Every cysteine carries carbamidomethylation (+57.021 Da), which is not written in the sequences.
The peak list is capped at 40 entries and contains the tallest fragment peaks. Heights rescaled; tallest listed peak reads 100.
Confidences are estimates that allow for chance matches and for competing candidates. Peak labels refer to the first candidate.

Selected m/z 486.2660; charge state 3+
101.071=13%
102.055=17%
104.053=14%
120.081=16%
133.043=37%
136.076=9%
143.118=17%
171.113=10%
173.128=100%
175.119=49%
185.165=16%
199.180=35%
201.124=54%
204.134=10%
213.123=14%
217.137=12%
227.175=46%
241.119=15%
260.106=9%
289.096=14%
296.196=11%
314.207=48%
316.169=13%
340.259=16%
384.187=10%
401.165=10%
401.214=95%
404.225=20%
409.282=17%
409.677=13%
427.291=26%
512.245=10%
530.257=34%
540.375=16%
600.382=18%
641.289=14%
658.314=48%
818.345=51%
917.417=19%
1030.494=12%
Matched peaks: 101.071 [imm Q]; 102.055 [imm E]; 133.043 [imm C(cam)]; 173.128 [a2]; 175.119 [y1]; 199.180 [internal LL-CO]; 201.124 [b2]; 227.175 [internal LL]; 260.106 [internal VC]; 289.096 [internal CQ]; 296.196 [b3-H2O]; 314.207 [b3]; 340.259 [internal LLL]; 384.187 [y3-NH3]; 401.165 [y6-NH3(2+)]; 401.214 [y3]; 409.282 [b4-H2O]; 409.677 [y6(2+)]; 427.291 [b4]; 512.245 [y4-H2O]; 530.257 [y4]; 540.375 [b5]; 641.289 [y5-NH3]; 658.314 [y5]; 818.345 [y6]; 917.417 [y7]; 1030.494 [y8]
Peptide: SLLLLVCQEPER
Estimated confidence: firm
Modified residues: only the fixed ones | Theoretical neutral mass: 1455.7756 Da | Precursor error: +0.4 ppm | Share of listed intensity explained: 82% | Backbone bonds with an ion: 9 of 11

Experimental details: Source species: Homo sapiens. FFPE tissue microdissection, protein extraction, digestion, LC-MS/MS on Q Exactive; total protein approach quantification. Sample conditions: material: colorectal tissue, microdissected cells (FFPE); clinical group: cancer. Enzymatic digestion was performed using trypsin. The experiment used HCD for fragmentation.